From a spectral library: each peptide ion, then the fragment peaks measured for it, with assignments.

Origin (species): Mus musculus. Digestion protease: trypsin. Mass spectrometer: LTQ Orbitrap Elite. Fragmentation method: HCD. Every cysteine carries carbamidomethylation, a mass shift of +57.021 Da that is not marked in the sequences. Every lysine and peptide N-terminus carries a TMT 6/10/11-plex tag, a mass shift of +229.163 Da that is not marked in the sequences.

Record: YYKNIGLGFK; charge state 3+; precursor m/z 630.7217
120.08=7% = immonium F
136.08=7% = immonium Y
159.13=4%
173.15=6%
175.16=4%
176.16=8%
186.15=4%
188.16=11%
218.15=5%
221.16=4%
228.14=5% = int. GLG
229.17=7%
230.17=100% = cleaved tag
248.18=9%
330.27=5%
365.24=13% = a1
376.28=19% = y1
393.23=21% = b1
443.28=4%
457.28=4% = b3++
499.80=4%
500.30=14%
513.80=4%
514.30=22% = b4++
523.35=7% = y2
528.30=7% = a2
531.33=4%
556.29=10% = b2
556.85=21%
559.33=4%
570.85=7% = b5++
573.32=7%
580.37=23% = y3
580.83=4%
599.35=12% = b6++
602.37=4%
684.40=8% = b8++
693.45=8% = y4
749.47=13% = y9++
750.47=31% = y5
755.43=7%
758.44=5%
830.99=5%
859.00=4%
863.56=10% = y6
866.01=4%
866.52=27%
869.47=9%
871.48=7%
872.47=8%
954.56=4%
977.60=11% = y7
982.56=7%
1027.59=7% = b4
1039.57=6%
1339.78=5%
1341.78=3%
1342.80=3%
1502.86=5%
1503.85=4%
1505.84=5%
1573.90=19%
1577.89=6%
1579.92=12%
Probability: 99%

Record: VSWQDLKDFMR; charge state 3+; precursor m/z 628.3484
101.07=7% = immonium Q
104.05=8% = immonium M
112.09=7% = immonium R-NH3
116.07=5%
120.08=14% = immonium F
132.08=4%
143.12=7%
158.09=8% = y1-NH3
159.09=25% = immonium W
159.13=4%
175.12=52% = y1
175.16=4%
176.16=8%
188.16=11%
230.17=100% = cleaved tag
235.11=3%
246.13=9% = int. SW-CO
251.12=7%
258.15=4%
274.12=6% = int. SW
287.68=5%
289.13=8% = y2-NH3
301.24=25% = a1
306.16=7% = y2
329.24=23% = b1
388.28=4% = a2
398.26=4% = b2-H2O
416.27=27% = b2
445.26=5%
453.23=51% = y3
473.30=6% = int. KD
519.80=16% = y6++
551.23=4% = y4-NH3
568.26=7% = y4
574.36=7% = a3
586.38=9% = int. DLK
602.35=11% = b3
701.41=6% = int. DLKD
715.91=15% = b8++
730.41=6% = b4
777.90=8% = y10++
778.40=9% = y10++ isotope
845.44=22% = b5
854.45=4%
854.95=5%
862.96=12%
863.46=20%
880.47=7%
881.47=8%
958.52=5% = b6
1038.60=4% = y6
1102.58=4%
1153.63=3% = y7
1272.68=4%
1273.68=5%
1396.67=6%
1397.67=6%
1398.68=6%
1550.75=4%
1551.78=3%
1554.79=5% = y10
1566.78=11%
1570.79=7%
1572.79=5%
Probability: 99%